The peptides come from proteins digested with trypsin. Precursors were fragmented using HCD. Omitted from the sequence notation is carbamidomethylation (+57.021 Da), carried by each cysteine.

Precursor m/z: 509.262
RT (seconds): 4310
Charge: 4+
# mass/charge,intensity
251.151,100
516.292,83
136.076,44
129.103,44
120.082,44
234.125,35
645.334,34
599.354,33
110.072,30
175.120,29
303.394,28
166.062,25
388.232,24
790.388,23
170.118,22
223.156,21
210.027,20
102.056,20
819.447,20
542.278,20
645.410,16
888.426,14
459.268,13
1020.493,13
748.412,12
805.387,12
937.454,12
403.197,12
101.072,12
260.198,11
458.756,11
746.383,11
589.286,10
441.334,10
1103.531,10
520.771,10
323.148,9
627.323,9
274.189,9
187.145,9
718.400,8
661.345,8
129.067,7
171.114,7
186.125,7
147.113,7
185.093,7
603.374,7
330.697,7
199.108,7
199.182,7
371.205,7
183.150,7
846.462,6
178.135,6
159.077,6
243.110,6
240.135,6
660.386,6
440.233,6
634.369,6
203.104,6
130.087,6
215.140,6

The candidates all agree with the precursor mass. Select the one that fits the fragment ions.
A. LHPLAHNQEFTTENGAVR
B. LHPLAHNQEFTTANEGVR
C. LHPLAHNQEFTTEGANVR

Result: C, LHPLAHNQEFTTEGANVR. Matched b and y ions by option: 7 for A, 6 for B and 9 for C.

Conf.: secure, 99%
Ions assigned: 175.120 y1 | 274.189 y2 | 388.232 y3 | 459.268 y4 | 516.292 y5 | 645.334 y6 | 746.383 y7 | 251.151 b2 | 520.771 b9(2+) | 371.205 y3-17 | 627.323 y6-18 | 223.156 a2 | 243.110 int. GAN | 323.148 int. AHN | 661.345 int. PLAHNQ | 101.072 imm Q | 102.056 imm E | 110.072 imm H | 120.082 imm F